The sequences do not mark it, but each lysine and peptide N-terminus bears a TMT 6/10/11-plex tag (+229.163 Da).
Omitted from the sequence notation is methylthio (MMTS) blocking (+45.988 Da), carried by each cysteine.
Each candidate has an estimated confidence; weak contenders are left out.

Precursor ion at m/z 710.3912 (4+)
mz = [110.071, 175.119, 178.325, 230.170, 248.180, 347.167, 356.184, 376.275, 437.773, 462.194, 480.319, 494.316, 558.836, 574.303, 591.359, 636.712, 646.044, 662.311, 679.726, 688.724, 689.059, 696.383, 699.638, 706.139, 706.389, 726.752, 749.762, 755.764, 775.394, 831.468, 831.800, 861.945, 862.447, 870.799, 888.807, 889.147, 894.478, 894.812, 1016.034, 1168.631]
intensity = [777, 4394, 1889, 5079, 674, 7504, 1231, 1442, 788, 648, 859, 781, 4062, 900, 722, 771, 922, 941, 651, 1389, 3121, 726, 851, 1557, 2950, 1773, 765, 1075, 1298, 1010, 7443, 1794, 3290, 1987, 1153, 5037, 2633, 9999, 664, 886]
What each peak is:
- 175.119: y(1) +R
- 347.167: y(3) +GD
- 462.194: y(4) +D
- 662.311: y(6) +SI
- 775.394: y(7) +I
- 861.945: y(13)^2+
- 437.773: b(4)^2+
- 494.316: b(5)^2+ +L
- 558.836: b(6)^2+ +E
- 591.359: b(10)^3+
- 688.724: b(12)^3+ +YE
- 831.468: b(16)^3+
- 888.807: b(18)^3+ +GD
- 706.139: parent-17^4+
- 230.170: intact tag
- 689.059: b(12)^3+ isotope
- 706.389: parent-17^4+ isotope
- 862.447: y(13)^2+ isotope
Ranked matches:
1) GTEKLEPSNKYEISIDGDR	0.99
Mods: only the fixed ones | Calculated monoisotopic mass: 2837.5379 Da | Intensity explained: 49% | Protein's organism: Mus musculus | Precursor neutral mass: 2837.536 Da

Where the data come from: The origin of the sample is Mus musculus. Conditions of this sample: strain: C57BL/6J; material: quadriceps muscle; extract: TiO2 phosphopeptide enrichment (acetyl-lysine flow-through); sex: female; mixed groups: young, aged, aged + Corylin, pooled reference. enzyme=trypsin. The experiment used Orbitrap Fusion Lumos as its mass spectrometer.